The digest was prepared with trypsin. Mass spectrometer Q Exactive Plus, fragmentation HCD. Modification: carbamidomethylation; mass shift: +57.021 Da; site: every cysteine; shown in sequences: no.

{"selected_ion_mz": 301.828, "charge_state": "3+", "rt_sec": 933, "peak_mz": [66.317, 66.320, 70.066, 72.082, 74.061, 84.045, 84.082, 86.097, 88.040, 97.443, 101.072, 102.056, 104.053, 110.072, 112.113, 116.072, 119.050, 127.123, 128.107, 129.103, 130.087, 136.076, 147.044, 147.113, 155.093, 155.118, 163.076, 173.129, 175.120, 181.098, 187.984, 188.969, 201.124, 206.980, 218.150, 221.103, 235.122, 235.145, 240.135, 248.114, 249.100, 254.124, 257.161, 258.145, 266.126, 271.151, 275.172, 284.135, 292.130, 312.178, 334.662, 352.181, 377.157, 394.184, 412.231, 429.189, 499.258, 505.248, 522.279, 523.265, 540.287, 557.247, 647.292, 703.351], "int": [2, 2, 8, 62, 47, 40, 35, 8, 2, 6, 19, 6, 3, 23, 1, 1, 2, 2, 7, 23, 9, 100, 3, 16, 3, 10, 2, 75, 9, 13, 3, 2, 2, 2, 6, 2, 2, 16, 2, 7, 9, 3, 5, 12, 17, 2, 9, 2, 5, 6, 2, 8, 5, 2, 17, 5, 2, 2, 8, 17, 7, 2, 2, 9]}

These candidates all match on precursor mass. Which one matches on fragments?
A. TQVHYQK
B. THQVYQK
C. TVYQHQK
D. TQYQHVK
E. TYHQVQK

C; TVYQHQK. Match counts for b and y ions: 3 for A, 3 for B, 8 for C, 2 for D and 3 for E.

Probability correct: 0.99
Ion assignments: immonium V at 72.082; y1 2+ at 74.061; immonium Q-NH3 at 84.045; immonium K-NH3 at 84.082; immonium Q at 101.072; immonium H at 110.072; y1-H2O at 129.103; y1-NH3 at 130.087; immonium Y at 136.076; y1 at 147.113; a2 at 173.129; b2 at 201.124; y5 3+ at 235.122; y2-H2O at 257.161; y2-NH3 at 258.145; QH internal at 266.126; y2 at 275.172; YQ internal at 292.130; y5 2+ at 352.181; QHQ internal at 394.184; y3 at 412.231; YQH internal at 429.189; y4-H2O at 522.279; y4-NH3 at 523.265; y4 at 540.287; YQHQ internal at 557.247; y5 at 703.351